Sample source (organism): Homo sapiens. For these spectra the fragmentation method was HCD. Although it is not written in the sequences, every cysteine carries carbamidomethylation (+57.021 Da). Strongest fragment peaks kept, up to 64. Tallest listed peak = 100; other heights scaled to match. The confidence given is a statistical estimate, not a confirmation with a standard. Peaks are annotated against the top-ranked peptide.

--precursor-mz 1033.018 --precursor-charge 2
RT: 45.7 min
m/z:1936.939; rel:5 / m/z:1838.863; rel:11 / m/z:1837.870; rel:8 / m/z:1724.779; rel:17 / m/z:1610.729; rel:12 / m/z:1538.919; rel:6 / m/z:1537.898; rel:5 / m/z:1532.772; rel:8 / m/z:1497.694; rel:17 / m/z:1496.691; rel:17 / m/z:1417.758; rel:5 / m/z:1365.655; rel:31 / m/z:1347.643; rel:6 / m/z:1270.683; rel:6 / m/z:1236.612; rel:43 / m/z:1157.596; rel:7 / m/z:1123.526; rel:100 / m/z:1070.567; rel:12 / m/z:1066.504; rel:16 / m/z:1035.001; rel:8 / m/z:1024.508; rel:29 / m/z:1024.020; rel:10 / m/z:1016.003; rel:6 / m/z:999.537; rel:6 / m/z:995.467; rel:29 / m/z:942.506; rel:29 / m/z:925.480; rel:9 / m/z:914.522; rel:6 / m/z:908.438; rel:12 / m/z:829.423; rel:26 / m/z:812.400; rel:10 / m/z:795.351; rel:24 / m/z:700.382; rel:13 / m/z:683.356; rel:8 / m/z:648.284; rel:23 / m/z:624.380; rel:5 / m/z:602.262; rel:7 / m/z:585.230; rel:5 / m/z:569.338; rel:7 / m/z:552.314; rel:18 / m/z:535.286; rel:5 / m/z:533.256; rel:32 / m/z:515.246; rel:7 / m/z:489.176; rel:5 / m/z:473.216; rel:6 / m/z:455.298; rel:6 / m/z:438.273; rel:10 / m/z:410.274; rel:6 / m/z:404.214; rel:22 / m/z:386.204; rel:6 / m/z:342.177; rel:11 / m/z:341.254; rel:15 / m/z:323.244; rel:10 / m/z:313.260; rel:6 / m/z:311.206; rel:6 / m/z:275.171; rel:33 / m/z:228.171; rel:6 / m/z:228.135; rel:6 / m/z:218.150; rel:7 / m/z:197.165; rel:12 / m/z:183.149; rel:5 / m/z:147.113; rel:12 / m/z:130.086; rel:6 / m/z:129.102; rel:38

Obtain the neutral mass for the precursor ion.
2064.021 Da, from (m/z − 1.00728) × 2.

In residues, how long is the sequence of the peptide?
19 residues long.

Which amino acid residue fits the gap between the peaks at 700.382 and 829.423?
The interval measures 129.041 and matches glutamate (E), residue mass 129.043.

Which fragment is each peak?
ion	m/z
y1 +K	147.113
y2 +A	218.150
y3 +G	275.171
y4 +E	404.214
y5 +E	533.256
y6 +D	648.284
y7 +F	795.351
y8 +L	908.438
y9 +S	995.467
y10 +A	1066.504
y11 +G	1123.526
y12 +I	1236.612
y13 +E	1365.655
y14 +M	1496.691
y15 +N	1610.729
y16 +N	1724.779
y17 +L	1837.870
y18 +V	1936.939
b2 +KV	228.171
b3 +L	341.254
b4 +N	455.298
b5 +N	569.338
b6 +M	700.382
b7 +E	829.423
b8 +I	942.506
b9 +G	999.537
b10 +A	1070.567
b11 +S	1157.596
b12 +L	1270.683
b13 +F	1417.758
b14 +D	1532.772
y1-H2O	129.102
y1-NH3	130.086
y4-H2O	386.204
y5-H2O	515.246
y13-H2O	1347.643
b3-H2O	323.244
b4-NH3	438.273
b5-NH3	552.314
b6-NH3	683.356
b7-NH3	812.400
b8-NH3	925.480
a3	313.260
parent-H2O 2+	1024.020
parent-NH3 2+	1024.508
internal LN	228.135
internal LNN	342.177
internal LNNM	473.216
internal NNME	489.176
y14 isotope	1497.694
y17 isotope	1838.863

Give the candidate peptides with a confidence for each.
{"KVLNNMEIGASLFDEEGAK": "very high, 99%"}

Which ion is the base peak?
The peak at m/z 1123.526 is y11: the last 11 residues (GASLFDEEGAK), charge 1+.

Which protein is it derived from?
Phosphoglycerate kinase 2 (PGK2, P07205), residues 246 to 264.

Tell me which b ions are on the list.
b2, b3, b4, b5, b6, b7, b8, b9, b10, b11, b12, b13 and b14.

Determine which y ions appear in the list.
y1, y2, y3, y4, y5, y6, y7, y8, y9, y10, y11, y12, y13, y14, y15, y16, y17 and y18.